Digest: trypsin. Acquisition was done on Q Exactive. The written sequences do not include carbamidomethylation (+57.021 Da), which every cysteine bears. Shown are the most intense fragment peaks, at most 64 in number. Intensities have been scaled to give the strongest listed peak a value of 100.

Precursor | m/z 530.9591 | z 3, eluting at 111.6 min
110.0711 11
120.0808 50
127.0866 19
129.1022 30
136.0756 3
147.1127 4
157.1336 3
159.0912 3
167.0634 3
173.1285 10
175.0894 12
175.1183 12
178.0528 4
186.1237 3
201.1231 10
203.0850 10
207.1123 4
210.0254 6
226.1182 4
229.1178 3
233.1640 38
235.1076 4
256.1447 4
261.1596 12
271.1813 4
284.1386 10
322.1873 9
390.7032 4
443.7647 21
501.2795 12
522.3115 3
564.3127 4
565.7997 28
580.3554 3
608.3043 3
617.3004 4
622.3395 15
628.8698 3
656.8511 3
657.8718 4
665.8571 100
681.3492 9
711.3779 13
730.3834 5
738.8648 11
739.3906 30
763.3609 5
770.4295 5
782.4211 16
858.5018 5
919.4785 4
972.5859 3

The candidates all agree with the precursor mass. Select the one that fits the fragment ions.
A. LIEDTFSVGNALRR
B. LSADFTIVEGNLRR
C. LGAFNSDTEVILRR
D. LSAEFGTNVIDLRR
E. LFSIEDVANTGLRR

E fits best. Tally of matched b and y ions: 2 for A, 3 for B, 2 for C, 4 for D and 8 for E.

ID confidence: 99%
Assignments:
y12 2+	665.86
imm. F	120.08
a2	233.16
y13 2+	739.39
y10 2+	565.80
y8 2+	443.76
y11 2+	622.34
y9 2+	501.28
y1	175.12
b2	261.16
int(SI-CO)	173.13
int(SI)	201.12
y13-H2O 2+	730.38
y7-NH3	770.43
int(FS)	235.11
int(FS-CO)	207.11
y12-H2O 2+	656.85